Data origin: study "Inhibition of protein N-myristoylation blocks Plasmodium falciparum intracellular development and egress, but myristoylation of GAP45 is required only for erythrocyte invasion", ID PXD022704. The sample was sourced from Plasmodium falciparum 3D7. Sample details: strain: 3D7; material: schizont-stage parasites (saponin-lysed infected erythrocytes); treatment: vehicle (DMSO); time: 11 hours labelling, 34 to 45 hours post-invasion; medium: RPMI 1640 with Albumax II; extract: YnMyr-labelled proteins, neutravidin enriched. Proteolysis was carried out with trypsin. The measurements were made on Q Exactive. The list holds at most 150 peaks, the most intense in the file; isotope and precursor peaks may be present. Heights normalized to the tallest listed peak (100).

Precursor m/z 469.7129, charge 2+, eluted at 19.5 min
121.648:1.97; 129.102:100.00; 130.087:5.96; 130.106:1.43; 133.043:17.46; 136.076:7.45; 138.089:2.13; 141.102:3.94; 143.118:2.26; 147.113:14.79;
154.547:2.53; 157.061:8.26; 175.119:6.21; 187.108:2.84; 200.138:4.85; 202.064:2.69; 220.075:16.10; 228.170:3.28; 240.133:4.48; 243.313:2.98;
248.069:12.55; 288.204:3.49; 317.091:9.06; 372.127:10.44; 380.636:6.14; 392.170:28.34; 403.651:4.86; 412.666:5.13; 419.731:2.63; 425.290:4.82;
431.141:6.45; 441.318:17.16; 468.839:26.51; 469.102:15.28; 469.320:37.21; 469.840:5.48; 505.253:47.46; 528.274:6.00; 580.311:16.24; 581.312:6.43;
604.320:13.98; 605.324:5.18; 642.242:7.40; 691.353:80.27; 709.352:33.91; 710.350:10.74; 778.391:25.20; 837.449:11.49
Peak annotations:
m/z 175.119: y1
m/z 392.170: y3
m/z 505.253: y4
m/z 604.320: y5
m/z 691.353: y6
m/z 778.391: y7
m/z 248.069: b2
m/z 317.091: b3-H2O
m/z 133.043: a1
m/z 220.075: a2
m/z 187.108: internal-SV
m/z 605.324: y5 13C
Proposed sequence: C(cam)SSVIC(cam)GR (high, 99%)
Mods: carbamidomethylation on C1 and carbamidomethylation on C6
Elemental formula: C35H63N13O13S2
Matched intensity: 39%
Bond coverage: 6 of 7
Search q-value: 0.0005
Protein: Phospholipid-transporting ATPase (PF3D7_1219600, Q8I5L4)
Protein's organism: Plasmodium falciparum
Neutral mass: 937.411 Da